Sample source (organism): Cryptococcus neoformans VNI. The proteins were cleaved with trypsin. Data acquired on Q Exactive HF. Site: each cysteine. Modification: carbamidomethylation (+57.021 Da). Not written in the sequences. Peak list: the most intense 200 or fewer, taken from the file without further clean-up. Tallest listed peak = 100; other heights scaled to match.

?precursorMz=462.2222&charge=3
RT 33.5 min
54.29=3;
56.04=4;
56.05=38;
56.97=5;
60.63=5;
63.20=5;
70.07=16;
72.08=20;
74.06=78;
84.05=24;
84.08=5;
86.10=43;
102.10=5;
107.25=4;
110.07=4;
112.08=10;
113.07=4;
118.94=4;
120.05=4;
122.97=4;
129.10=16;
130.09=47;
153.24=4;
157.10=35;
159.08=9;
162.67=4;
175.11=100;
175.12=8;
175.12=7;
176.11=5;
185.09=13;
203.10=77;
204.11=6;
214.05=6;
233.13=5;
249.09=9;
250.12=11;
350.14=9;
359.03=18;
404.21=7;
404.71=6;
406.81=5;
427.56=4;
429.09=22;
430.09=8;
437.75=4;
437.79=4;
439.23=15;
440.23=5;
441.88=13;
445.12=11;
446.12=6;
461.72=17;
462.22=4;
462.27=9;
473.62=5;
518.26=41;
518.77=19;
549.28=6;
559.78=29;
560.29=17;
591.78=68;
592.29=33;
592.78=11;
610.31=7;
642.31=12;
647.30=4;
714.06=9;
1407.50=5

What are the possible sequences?
TTM(ox)IDRPDYTR (confidence 99%)

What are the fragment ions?
70.07 imm(P), 74.06 a(1), 86.10 imm(L/I), 175.11 a(2), 175.12 y(1), 176.11 a(2) iso1, 185.09 b(2)-H2O, 203.10 b(2), 204.11 b(2) iso1, 249.09 int. TM(ox), 350.14 b(3), 404.21 y(6)^2, 404.71 y(6)^2 iso1, 439.23 y(3), 440.23 y(3) iso1, 462.22 precursor^3, 518.26 y(8)^2, 518.77 y(8)^2 iso1, 559.78 y(9)-CH4SO^2, 560.29 y(9)-CH4SO^2 iso1, 591.78 y(9)^2, 592.29 y(9)^2 iso1, 592.78 y(9)^2 iso2, 610.31 y(10)-CH4SO^2, 642.31 y(10)^2

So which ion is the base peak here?
The peak at m/z 175.11 belongs to a(2), i.e. the first 2 residues (TT), charge 1+, minus CO.

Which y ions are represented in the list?
y1, y3, y6, y8, y9 and y10.

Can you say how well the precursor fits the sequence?
The m/z calculates to 462.2224, so the error is -0.4 ppm.

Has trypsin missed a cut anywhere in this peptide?
No, none.